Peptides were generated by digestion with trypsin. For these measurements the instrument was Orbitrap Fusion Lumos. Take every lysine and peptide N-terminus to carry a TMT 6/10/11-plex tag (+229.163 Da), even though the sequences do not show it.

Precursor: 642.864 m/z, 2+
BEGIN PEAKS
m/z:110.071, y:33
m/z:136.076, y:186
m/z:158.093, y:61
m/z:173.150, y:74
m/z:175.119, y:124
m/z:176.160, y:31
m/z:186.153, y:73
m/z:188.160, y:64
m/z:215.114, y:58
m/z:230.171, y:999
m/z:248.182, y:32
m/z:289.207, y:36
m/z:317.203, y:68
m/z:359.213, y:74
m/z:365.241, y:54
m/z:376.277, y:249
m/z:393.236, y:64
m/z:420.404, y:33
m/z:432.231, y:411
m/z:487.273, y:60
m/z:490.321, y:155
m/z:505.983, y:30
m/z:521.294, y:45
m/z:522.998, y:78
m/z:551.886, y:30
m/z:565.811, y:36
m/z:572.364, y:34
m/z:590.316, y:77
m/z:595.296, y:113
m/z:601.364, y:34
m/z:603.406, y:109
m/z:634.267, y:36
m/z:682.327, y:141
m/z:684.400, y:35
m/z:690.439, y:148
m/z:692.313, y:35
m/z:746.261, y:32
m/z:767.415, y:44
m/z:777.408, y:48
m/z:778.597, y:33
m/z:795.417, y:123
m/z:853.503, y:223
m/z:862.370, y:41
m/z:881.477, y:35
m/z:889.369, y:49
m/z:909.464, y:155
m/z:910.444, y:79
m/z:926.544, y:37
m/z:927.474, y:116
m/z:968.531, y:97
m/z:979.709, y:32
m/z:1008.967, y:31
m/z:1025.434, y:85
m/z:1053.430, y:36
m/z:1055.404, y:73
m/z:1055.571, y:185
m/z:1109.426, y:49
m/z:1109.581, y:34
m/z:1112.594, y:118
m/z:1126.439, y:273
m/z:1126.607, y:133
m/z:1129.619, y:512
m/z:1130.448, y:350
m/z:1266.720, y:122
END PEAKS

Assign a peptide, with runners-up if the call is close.
SDYSLNK (99%)

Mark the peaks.
cleaved tag = 230.171 | b2 = 432.231 | y1 = 376.277 | y5 = 853.503 | Imm-Y = 136.076 | b6 = 909.464 | y2 = 490.321 | y4 = 690.439 | b4 = 682.327 | b5 = 795.417 | b3 = 595.296 | y3 = 603.406 | y6 = 968.531 | b1 = 317.203 | b5-H2O = 777.408 | a5 = 767.415 | a1 = 289.207